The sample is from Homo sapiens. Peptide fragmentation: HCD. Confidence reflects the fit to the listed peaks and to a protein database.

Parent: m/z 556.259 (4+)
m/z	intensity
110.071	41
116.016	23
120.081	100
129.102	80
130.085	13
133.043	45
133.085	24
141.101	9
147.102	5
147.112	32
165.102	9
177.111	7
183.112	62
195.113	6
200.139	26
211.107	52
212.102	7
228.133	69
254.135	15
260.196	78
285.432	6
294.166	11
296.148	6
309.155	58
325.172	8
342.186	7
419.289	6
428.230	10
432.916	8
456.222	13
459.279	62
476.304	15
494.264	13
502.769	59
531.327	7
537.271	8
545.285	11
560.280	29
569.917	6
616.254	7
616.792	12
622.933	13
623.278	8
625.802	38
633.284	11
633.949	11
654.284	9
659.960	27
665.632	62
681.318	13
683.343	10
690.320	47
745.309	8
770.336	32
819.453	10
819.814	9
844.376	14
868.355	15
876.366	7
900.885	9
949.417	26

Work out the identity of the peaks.
120.081  imm F
129.102  y1-H2O
130.085  y1-NH3
133.043  imm C(cam)
147.112  y1
195.113  internal PP
200.139  a2
211.107  b2-NH3
212.102  internal NP
228.133  b2
260.196  y2
309.155  internal NPP
456.222  internal PPNF
502.769  y8^2
531.327  y4
560.280  y9^2
616.254  internal PPNFC(cam)
616.792  y10-H2O^2
625.802  y10^2
633.284  y15^3
665.632  y16^3
681.318  y11-H2O^2
683.343  b6
690.320  y11^2
770.336  y12^2
819.453  y6
900.885  y14^2
949.417  y15^2

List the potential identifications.
LNPPNFC(cam)EMDGQC(cam)KRDLK (high)

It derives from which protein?
Antileukoproteinase (SLPI, P03973), residues 99 to 116.